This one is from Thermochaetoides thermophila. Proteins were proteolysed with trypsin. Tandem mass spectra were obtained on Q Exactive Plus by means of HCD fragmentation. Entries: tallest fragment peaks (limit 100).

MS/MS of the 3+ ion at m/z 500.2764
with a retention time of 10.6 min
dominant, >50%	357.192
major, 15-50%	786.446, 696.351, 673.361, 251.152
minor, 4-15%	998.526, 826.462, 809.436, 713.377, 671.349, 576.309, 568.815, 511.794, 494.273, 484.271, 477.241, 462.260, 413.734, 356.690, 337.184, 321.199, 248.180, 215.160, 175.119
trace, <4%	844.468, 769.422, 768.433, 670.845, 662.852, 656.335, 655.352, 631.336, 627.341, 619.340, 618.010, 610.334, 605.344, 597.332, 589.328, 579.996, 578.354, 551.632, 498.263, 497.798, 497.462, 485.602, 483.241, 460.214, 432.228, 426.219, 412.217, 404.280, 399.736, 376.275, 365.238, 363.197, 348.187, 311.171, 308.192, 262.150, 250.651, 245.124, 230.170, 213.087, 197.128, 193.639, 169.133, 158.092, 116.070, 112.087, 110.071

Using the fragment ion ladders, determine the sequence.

The precursor appears at m/z 500.2764 with charge 3+; its neutral mass is 1497.807 Da.

y fragments, read from the C-terminus, starting with one water and one proton (19.018):
y1 175.119: +156.101 = R
y2 262.150: +87.031 = S
y3 363.197: +101.047 = T
y4 477.241: +114.044 = N
y5 576.309: +99.068 = V
y6 673.361: +97.052 = P
y7 786.446: +113.085 = L/I
y9 998.526: +212.080 = maybe D + P; order not shown
Interval from the last y ion to the full peptide (MH+): 500.29 = maybe D + R, after taking off the terminal +229.16; order not shown

b series, reading in from the N-terminus, initial value a proton (1.007):
b? 713.377: +712.370 = a gap, not read here
b? 826.462: +113.085 = L/I

These singly charged ions give only part of the sequence: <gap 500.29><gap 212.080>LPVNTSR. Any L could be I.

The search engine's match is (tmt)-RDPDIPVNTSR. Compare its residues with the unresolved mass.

500.29 = (tmt)-RD (calculated 500.291)
212.080 = PD (calculated 212.080)
Peptide mass: 1497.810 Da (calculated).

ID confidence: 0.99
Annotation:
y1 175.119
y2 262.150
y3 363.197
y4 477.241
y5 576.309
y6 673.361
y6++ 337.184
y7 786.446
y9 998.526
b1++ 193.639
b2++ 251.152
b4 713.377
b4++ 357.192
b5 826.462
b5++ 413.734
b6++ 462.260
b7++ 511.794
b8++ 568.815
b9++ 619.340
b10++ 662.852
y1-NH3 158.092
y2-NH3 245.124
y4-NH3 460.214
y6-H2O 655.352
y6-NH3 656.335
y7-H2O 768.433
y7-NH3 769.422
b2-NH3 484.271
b4-NH3 696.351
b4-H2O++ 348.187
b5-NH3 809.436
b9-H2O++ 610.334
p-H2O+++ 494.273
internal PV-CO 169.133
internal PV 197.128
internal DP 213.087
internal PVN 311.171
internal PVNT 412.217
Imm-R-NH3 112.087
cleaved tag 230.170